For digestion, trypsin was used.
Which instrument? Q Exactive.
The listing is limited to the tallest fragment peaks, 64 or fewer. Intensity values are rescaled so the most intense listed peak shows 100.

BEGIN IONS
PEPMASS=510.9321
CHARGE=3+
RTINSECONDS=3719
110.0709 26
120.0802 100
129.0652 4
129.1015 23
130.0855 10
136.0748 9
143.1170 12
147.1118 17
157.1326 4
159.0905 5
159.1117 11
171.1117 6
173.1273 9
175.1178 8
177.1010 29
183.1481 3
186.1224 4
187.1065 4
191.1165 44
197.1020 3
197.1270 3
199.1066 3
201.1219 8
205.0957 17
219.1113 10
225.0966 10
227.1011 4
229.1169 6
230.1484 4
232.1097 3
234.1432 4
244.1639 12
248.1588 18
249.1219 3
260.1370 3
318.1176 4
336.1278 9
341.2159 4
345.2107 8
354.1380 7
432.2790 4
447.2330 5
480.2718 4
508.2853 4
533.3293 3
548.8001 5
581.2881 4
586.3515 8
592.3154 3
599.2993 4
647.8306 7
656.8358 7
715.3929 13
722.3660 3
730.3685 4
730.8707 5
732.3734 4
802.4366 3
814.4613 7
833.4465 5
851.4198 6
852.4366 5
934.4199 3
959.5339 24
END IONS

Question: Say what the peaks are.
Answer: 110.0709 immonium H, 120.0802 immonium F, 129.1015 y1-H2O, 130.0855 y1-NH3, 147.1118 y1, 173.1273 int SL-CO, 191.1165 a2, 197.1020 int SH-CO, 199.1066 int PE-CO, 201.1219 int SL, 219.1113 b2, 225.0966 int SH, 227.1011 int PE, 230.1484 y2-H2O, 248.1588 y2, 336.1278 int ESH-H2O, 354.1380 int ESH, 432.2790 y4, 480.2718 y9++, 533.3293 y5, 548.8001 y10++, 592.3154 y11++, 599.2993 int PESLTA, 647.8306 y12-H2O++, 656.8358 y12++, 730.3685 y13++, 730.8707 y13++ isotope, 959.5339 y9

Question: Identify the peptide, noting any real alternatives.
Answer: AFESHPESLTAITK
Match probability: 0.99
Another precursor seems to contribute: GFVEIQTPK/2 at m/z 509.78, with 205.0957 b2, 244.1639 y2, 345.2107 y3, 586.3515 y5, 715.3929 y6, 814.4613 y7